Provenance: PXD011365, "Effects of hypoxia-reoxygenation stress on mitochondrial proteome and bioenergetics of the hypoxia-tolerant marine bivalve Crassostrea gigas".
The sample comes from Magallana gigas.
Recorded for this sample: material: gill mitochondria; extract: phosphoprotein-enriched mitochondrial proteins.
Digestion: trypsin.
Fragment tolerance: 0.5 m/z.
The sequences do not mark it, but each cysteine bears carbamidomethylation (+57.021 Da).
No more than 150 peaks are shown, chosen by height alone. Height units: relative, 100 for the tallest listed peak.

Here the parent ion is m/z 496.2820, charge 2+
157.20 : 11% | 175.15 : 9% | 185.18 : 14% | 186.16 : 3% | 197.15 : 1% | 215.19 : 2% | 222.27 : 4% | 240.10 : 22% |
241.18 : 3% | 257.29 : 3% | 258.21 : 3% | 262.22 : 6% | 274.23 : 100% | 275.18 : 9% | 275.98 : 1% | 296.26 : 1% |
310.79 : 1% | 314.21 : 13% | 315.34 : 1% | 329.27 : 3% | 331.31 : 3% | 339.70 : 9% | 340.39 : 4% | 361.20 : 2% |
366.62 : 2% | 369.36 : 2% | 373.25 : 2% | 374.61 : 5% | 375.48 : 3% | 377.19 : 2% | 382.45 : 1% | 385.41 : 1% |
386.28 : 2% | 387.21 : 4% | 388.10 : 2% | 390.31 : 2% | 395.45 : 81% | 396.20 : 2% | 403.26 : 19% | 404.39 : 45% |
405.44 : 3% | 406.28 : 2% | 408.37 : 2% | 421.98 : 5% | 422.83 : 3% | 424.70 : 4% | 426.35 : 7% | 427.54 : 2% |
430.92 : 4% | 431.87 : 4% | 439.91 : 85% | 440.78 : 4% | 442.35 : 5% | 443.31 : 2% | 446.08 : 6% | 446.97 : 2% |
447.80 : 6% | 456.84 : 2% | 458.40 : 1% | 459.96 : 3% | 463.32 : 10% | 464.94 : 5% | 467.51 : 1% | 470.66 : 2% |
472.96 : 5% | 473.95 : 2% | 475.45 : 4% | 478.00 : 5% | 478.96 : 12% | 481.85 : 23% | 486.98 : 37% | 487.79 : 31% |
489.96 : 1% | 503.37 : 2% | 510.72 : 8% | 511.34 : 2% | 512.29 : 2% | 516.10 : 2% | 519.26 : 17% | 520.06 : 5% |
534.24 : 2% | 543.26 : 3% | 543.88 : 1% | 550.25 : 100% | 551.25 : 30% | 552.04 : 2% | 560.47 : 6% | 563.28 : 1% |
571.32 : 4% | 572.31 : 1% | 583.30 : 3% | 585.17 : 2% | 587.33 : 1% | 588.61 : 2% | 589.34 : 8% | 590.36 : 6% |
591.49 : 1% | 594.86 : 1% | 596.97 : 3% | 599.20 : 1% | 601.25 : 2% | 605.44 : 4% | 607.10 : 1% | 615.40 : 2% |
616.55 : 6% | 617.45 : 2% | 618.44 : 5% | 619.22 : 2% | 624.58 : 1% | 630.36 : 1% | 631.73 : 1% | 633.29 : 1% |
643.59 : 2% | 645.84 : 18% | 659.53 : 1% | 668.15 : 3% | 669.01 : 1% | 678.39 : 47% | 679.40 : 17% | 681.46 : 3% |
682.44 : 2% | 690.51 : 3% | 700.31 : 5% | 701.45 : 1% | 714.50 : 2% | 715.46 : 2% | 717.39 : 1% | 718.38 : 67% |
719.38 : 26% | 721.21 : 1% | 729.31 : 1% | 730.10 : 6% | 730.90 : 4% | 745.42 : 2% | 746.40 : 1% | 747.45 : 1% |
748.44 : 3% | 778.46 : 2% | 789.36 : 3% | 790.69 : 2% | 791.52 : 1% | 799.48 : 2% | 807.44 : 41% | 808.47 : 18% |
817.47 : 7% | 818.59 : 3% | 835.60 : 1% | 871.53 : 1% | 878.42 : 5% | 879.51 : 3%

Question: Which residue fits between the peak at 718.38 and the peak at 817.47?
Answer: The distance between the peaks is 99.09, which fits the residue mass of valine (V), 99.07.

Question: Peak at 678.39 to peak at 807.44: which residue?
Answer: The two peaks differ by 129.05; this matches glutamate (E), residue mass 129.04.

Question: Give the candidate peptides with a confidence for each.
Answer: LAEKFEVR - almost certain

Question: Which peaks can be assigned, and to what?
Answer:
ion	m/z
y4	550.25
y2	274.23
y7(2+)	439.91
b6	718.38
y5	678.39
y6(2+)	404.39
y6	807.44
p-H2O(2+)	486.98
y4 13C	551.25
b6 13C	719.38
y3	403.26
y6 13C	808.47
y5 13C	679.40
b2	185.18
b3	314.21
a2 or y1-H2O	157.20
y5(2+)	339.70
y1	175.15
b5	589.34
b7	817.47
y7	878.42
b4	442.35
b5-H2O	571.32
b7 13C	818.59
y7 13C	879.51
b7-H2O	799.48
b4 13C	443.31